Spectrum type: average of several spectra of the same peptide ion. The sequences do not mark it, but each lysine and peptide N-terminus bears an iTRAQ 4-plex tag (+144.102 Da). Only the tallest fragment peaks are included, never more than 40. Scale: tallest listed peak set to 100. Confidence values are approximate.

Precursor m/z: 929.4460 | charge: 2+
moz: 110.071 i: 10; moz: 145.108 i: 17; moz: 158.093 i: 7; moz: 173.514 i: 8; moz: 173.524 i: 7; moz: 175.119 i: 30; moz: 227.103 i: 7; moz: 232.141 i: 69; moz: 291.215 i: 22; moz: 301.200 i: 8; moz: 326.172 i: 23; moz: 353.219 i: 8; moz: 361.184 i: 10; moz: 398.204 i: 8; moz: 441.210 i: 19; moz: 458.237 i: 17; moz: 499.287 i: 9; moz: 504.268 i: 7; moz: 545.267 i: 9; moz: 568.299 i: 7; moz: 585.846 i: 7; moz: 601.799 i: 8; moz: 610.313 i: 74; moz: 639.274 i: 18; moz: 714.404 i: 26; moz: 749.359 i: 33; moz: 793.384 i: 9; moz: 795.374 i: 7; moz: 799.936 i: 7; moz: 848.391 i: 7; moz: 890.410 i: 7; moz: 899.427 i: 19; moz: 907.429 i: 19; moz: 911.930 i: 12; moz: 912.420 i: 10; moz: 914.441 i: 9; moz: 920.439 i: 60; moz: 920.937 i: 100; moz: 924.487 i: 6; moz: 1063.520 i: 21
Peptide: SEYDRGVNTFSPEGR
P(correct): 0.99
Modified residues: only the fixed ones
Calculated mass: 1856.8775 Da
Intensity explained: 70%
Bonds covered: 10 of 14
Order not shown by the fragments: Y3-D4, G6-V7, T9-F10, E13-G14
Assigned peaks: 175.119 [y1] | 458.237 [y4] | 545.267 [y5] | 793.384 [y7] | 907.429 [y8] | 1063.520 [y10] | 610.313 [y11^2] | 232.141 [b1] | 361.184 [b2] | 639.274 [b4] | 795.374 [b5] | 749.359 [b12^2] | 158.093 [y1-NH3] | 441.210 [y4-NH3] | 601.799 [y11-NH3^2] | 920.439 [prec-H2O^2] | 920.937 [prec-NH3^2] | 227.103 [internal-PE] | 145.108 [intact tag]

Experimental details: organism=Plasmodium falciparum. Precursors were fragmented using HCD.